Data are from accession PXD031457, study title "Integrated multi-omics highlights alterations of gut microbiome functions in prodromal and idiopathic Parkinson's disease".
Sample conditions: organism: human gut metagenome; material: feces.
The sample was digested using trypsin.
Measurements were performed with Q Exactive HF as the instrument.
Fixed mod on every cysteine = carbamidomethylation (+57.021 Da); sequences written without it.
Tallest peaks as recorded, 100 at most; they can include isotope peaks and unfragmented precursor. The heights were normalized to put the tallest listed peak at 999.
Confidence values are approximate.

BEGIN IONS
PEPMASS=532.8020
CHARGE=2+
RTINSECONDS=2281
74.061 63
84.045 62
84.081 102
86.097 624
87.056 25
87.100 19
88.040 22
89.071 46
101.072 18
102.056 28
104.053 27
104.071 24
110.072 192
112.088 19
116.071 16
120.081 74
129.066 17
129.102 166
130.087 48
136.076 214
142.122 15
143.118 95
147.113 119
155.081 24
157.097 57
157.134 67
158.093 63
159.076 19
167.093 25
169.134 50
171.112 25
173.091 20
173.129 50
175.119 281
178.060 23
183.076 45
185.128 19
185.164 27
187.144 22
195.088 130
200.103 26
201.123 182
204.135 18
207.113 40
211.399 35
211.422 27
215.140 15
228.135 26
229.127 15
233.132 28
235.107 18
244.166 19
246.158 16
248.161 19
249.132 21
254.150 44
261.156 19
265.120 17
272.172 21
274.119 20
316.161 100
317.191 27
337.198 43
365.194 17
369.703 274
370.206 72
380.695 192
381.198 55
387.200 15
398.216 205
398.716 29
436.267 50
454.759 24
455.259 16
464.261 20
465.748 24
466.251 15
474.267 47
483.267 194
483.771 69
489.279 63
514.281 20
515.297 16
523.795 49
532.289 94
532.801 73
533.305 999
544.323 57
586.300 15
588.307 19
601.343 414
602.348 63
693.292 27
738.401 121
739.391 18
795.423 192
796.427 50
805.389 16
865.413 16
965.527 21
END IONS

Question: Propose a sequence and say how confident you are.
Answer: VGLGHGNLAAR [confident, 99%]

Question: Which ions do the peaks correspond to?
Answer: imm. L/I at 86.097 | imm. N at 87.056 | imm. L/I 13C at 87.100 | imm. H at 110.072 | imm. R-NH3 at 112.088 | a2 at 129.102 | internal GL-CO at 143.118 | b2 at 157.097 | internal LA-CO at 157.134 | y1-NH3 at 158.093 | internal GH-CO at 167.093 | internal GL at 171.112 | y1 at 175.119 | internal LA at 185.128 | internal GH at 195.088 | internal NL at 228.135 | y2-NH3 at 229.127 | y2 at 246.158 | y3 at 317.191 | internal GLGH at 365.194 | y7++ at 369.703 | internal NLAA at 370.206 | y8++ at 398.216 | y8++ 13C at 398.716 | a5 at 436.267 | y9++ at 454.759 | y9++ 13C at 455.259 | b5 at 464.261 | y10++ at 483.267 | y10++ 13C at 483.771 | p-H2O++ at 523.795 | p++ at 532.801 | y5 at 544.323 | y6 at 601.343 | y6 13C at 602.348 | y7 at 738.401 | y8 at 795.423 | y8 13C at 796.427 | y10 at 965.527

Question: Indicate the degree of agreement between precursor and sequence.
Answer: The calculated m/z equals 532.8016; accordingly, the error equals +0.7 ppm.